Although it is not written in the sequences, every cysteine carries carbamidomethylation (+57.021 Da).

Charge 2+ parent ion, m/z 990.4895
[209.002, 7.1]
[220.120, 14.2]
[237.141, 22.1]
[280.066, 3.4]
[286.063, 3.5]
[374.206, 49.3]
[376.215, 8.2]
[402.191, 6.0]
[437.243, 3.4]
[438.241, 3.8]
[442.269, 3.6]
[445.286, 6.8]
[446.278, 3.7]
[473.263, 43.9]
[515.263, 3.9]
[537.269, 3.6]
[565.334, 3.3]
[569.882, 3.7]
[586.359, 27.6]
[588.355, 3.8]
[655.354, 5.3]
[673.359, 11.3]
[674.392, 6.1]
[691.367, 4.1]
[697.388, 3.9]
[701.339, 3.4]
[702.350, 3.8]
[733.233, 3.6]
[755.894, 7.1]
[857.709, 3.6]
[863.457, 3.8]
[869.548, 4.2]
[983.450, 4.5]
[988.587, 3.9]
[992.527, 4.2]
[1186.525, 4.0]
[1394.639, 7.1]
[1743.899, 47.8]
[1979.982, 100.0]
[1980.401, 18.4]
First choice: VHHVLSPEGTEACFQLR [probable]
Formula: C86H134N26O26S
Theoretical neutral mass: 1978.9683 Da
Intensity explained: 46%
Bonds covered: 5 of 16
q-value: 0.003
Neutral mass: 1978.964 Da
Residues whose order the peaks leave open: V1-H2, P7-R17
Marked peaks:
[209.002, 7.1] <?>
[220.120, 14.2] <?>
[237.141, 22.1] <b2>
[280.066, 3.4] <?>
[286.063, 3.5] <?>
[374.206, 49.3] <b3>
[376.215, 8.2] <?>
[402.191, 6.0] <?>
[437.243, 3.4] <?>
[438.241, 3.8] <?>
[442.269, 3.6] <?>
[445.286, 6.8] <?>
[446.278, 3.7] <?>
[473.263, 43.9] <b4>
[515.263, 3.9] <?>
[537.269, 3.6] <?>
[565.334, 3.3] <?>
[569.882, 3.7] <?>
[586.359, 27.6] <b5>
[588.355, 3.8] <?>
[655.354, 5.3] <b6-H2O>
[673.359, 11.3] <b6>
[674.392, 6.1] <?>
[691.367, 4.1] <?>
[697.388, 3.9] <?>
[701.339, 3.4] <?>
[702.350, 3.8] <?>
[733.233, 3.6] <?>
[755.894, 7.1] <?>
[857.709, 3.6] <?>
[863.457, 3.8] <y15-H2O 2+>
[869.548, 4.2] <?>
[983.450, 4.5] <?>
[988.587, 3.9] <?>
[992.527, 4.2] <?>
[1186.525, 4.0] <?>
[1394.639, 7.1] <y12>
[1743.899, 47.8] <y15>
[1979.982, 100.0] <?>
[1980.401, 18.4] <?>

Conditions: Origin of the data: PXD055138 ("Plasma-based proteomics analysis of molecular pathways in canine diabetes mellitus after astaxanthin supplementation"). The sample comes from Canis lupus familiaris. The sample: material: blood plasma (pooled within group); health: diabetes mellitus; time: day 0; method: nano-LC C18, positive mode, Q-TOF compact, label-free. Digestion was done with trypsin.